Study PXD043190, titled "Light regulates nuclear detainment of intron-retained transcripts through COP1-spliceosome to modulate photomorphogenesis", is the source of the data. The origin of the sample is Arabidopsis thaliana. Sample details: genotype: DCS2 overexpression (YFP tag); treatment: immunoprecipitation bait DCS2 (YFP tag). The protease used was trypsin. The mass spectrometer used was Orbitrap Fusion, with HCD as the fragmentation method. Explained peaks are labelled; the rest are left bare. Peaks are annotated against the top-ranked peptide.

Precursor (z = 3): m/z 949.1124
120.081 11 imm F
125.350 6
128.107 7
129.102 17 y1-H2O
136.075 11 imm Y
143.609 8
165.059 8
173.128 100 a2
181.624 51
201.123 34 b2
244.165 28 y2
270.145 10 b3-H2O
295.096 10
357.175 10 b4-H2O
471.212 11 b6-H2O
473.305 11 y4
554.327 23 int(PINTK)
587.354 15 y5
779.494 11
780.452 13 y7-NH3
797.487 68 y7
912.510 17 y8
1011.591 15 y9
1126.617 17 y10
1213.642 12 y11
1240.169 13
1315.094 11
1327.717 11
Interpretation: SISSGGGGGYGSGSGFGM[+15.9949]ISDVDPINTKPK (confidence 0.90)
Molecular formula: C120H189N33O45S
Calculated mass: 2844.3236 Da
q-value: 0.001
Peptide ends: one end was not made by the enzyme
Residues the ladder does not order: S1-I2, S3-I19, P24-I25, T27-K28, P29-K30